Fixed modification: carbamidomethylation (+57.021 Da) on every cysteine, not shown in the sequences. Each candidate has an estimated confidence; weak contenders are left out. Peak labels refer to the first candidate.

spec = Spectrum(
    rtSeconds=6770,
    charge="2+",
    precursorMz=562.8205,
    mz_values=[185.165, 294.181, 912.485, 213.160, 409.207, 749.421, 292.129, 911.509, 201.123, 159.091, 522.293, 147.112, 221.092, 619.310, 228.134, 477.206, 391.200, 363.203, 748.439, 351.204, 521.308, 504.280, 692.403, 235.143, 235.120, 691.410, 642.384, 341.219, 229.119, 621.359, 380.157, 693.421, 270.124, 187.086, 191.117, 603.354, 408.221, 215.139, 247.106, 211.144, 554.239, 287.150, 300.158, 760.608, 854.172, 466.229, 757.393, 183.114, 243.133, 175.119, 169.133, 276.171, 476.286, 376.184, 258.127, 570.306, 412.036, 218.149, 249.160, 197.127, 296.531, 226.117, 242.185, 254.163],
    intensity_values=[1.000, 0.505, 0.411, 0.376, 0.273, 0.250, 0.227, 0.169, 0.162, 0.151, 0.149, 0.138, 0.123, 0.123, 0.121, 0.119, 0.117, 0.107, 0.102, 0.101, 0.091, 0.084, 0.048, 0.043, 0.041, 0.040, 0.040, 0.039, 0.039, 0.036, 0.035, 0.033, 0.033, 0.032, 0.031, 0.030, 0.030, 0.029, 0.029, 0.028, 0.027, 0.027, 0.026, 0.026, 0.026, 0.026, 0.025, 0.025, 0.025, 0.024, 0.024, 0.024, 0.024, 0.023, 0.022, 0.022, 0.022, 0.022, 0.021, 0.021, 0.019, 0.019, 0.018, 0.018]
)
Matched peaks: 147.11 -> y1; 185.17 -> a2; 201.12 -> internal LN[Deamidated]-CO; 213.16 -> b2; 221.09 -> internal YG; 228.13 -> internal GAV; 229.12 -> internal LN[Deamidated]; 276.17 -> y2-H2O; 292.13 -> internal YGA; 294.18 -> y2; 341.22 -> internal GAVL; 376.18 -> internal LN[Deamidated]F; 391.20 -> y3-H2O; 409.21 -> y3; 476.29 -> a5; 504.28 -> b5; 522.29 -> y4; 603.35 -> b6; 621.36 -> y5; 692.40 -> y6; 749.42 -> y7; 912.49 -> y8
ID: LVYGAVLN[Deamidated]FK
Confidence in the match: secure
Mods: deamidation on N8; Molecular formula: C55H85N11O14; Monoisotopic mass: 1123.6277 Da; Precursor error: -1.2 ppm; Matched intensity: 69%; Backbone bonds with an ion: 8 of 9; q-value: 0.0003; Measured neutral mass: 1123.626 Da

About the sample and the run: Recorded for this sample: organism: Bdellovibrio bacteriovorus; material: cells; extract: whole cell extract; method: Q Exactive, HCD, 120 min gradient. The enzyme used for digestion was trypsin. The fragmentation method was HCD.